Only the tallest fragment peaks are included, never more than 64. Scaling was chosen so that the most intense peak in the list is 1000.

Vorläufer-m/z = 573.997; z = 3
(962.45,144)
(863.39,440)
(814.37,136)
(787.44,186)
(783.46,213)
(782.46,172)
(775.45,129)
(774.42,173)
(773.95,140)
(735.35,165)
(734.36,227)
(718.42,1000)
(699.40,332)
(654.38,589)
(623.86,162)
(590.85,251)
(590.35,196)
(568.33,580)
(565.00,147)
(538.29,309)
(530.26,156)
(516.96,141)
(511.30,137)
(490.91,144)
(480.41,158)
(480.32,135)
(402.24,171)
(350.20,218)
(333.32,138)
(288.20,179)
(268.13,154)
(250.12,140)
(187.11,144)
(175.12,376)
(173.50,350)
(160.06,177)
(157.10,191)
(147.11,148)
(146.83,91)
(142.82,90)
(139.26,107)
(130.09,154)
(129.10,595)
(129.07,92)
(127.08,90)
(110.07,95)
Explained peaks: y1 +R at 175.12, y2 +I at 288.20, y5 +PQW at 699.40, y5^2 at 350.20, y9^2 at 590.35, y10^2 +Q at 654.38, y11^2 +K at 718.42, y12^2 +Q at 782.46, b1 +(fo)-K at 157.10, b8^2 at 511.30, b10^2 +PQ at 623.86, y12-17^2 at 773.95, b2-17 at 268.13, a1 at 129.10, precursor-17^3 at 568.33, y9^2 iso1 at 590.85
Putative peptide: (fo)-KQKQNRPIPQWIR
P(correct): 0.65
Other possibilities: K(fo)QKQNRPIPQWIR (confidence 0.10)
Observed mass: 1718.969 Da

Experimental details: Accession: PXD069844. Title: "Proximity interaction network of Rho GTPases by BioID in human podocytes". Taxonomy: Homo sapiens. Sample conditions: material: immortalized podocytes, streptavidin pulldown; treatment: BioID bait Rac1; genotype: nucleotide-free mutant. Enzyme: trypsin. Acquired on Orbitrap Fusion.